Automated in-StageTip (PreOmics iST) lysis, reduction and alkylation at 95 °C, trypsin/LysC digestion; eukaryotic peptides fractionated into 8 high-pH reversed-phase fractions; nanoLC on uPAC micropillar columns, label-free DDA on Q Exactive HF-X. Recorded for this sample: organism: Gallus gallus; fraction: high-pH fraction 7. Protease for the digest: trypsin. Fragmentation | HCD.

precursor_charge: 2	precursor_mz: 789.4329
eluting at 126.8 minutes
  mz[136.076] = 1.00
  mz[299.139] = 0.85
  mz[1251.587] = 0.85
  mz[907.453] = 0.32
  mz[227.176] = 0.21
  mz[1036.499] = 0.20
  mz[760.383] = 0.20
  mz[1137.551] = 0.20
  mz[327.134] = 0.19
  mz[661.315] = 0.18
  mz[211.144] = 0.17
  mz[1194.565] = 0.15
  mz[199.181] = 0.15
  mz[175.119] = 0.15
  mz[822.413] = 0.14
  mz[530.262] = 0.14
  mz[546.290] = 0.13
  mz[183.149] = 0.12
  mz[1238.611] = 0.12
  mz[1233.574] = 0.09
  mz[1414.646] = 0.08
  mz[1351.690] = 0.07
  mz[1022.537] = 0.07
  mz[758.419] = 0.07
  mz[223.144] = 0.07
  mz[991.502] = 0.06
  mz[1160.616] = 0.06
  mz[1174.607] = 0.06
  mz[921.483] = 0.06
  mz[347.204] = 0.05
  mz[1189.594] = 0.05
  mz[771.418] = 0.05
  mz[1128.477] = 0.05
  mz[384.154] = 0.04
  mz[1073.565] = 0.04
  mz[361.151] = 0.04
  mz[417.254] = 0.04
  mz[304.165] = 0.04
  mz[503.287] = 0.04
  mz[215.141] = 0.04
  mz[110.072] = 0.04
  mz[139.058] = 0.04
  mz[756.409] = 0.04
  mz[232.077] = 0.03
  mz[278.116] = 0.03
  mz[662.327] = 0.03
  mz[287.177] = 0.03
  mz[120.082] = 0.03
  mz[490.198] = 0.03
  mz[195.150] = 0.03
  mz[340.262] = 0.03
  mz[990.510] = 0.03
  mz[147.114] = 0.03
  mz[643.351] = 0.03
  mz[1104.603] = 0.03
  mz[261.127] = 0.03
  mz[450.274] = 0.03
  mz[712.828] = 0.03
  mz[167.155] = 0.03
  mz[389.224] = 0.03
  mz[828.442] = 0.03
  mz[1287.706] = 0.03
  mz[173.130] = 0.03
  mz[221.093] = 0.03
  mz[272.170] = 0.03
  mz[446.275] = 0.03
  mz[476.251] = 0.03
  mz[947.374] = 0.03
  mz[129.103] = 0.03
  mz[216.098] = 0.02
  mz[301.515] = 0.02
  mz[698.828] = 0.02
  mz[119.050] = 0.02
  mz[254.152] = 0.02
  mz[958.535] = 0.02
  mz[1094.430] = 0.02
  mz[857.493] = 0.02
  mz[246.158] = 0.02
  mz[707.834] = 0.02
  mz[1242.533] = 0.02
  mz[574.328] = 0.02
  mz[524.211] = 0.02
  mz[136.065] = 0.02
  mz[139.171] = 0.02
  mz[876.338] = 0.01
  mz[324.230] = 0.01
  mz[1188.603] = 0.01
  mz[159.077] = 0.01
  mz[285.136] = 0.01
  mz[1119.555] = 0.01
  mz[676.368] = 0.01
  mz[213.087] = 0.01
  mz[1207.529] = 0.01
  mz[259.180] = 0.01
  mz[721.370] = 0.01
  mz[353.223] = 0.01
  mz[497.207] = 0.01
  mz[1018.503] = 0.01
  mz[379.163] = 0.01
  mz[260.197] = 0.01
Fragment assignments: y1 175.119, a2 199.181, b2 227.176, y2 246.158, b3 340.262, y3 347.204, y4 446.275, y5 574.328, y6 721.370, y7-CH4SO 758.419, y7 822.413, b8 857.493, y8 921.483, y9-CH4SO 958.535, y9 1022.537, y10-CH4SO 1073.565, y10-H2O 1119.555, y10 1137.551, y11-CH4SO 1174.607, y11 1238.611, y12 1351.690
Match: LLLTDTVTM[Oxidation]QVTAR
Confidence in the match: 0.99
Not ruled out: none found
Molecular formula: C67H120N18O23S
Theoretical neutral mass: 1576.8494 Da
Mass error: +1.1 ppm
Matched intensity: 19%